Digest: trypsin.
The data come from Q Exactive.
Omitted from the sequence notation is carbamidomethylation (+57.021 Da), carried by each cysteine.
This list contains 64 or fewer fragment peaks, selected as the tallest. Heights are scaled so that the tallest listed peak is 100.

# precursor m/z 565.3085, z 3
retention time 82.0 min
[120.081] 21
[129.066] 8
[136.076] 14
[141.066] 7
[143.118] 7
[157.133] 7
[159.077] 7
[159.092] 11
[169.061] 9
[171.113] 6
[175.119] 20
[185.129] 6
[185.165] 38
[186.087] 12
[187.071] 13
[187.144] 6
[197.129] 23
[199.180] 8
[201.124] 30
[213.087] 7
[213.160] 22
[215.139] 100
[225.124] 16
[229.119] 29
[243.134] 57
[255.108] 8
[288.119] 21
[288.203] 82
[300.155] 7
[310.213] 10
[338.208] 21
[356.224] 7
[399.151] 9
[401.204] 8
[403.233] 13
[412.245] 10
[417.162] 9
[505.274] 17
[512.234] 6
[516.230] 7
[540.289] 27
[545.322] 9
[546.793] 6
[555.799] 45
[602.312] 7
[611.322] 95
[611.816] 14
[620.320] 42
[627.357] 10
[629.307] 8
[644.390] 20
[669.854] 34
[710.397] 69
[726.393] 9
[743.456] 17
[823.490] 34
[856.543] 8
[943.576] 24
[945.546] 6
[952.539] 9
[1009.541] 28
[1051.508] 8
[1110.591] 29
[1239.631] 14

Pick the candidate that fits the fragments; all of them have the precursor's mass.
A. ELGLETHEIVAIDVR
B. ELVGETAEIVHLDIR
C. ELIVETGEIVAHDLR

ELIVETGEIVAHDLR, listed as C. Ion types: b and y; matched: 4 for A, 6 for B and 18 for C.

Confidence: almost certain, 99%
Ions assigned:
141.066	int(TG-18)
143.118	int(VA-28)
159.077	int(TG)
169.061	int(GE-18)
171.113	int(VA)
175.119	y(1)
185.165	int(IV-28)
187.071	int(GE)
201.124	int(VE-28)
213.160	int(IV)
215.139	a(2)
225.124	b(2)-18
229.119	int(VE)
243.134	b(2)
288.119	int(ETG)
288.203	y(2)
300.155	int(GEI)
338.208	b(3)-18
356.224	b(3)
401.204	int(TGEI)
403.233	y(3)
412.245	y(7)(2+)
417.162	int(ETGE)
505.274	y(9)(2+)
540.289	y(4)
546.793	y(10)-18(2+)
555.799	y(10)(2+)
611.322	y(5)
611.816	y(11)-17(2+)
620.320	y(11)(2+)
669.854	y(12)(2+)
710.397	y(6)
726.393	y(13)(2+)
823.490	y(7)
1009.541	y(9)
1110.591	y(10)
1239.631	y(11)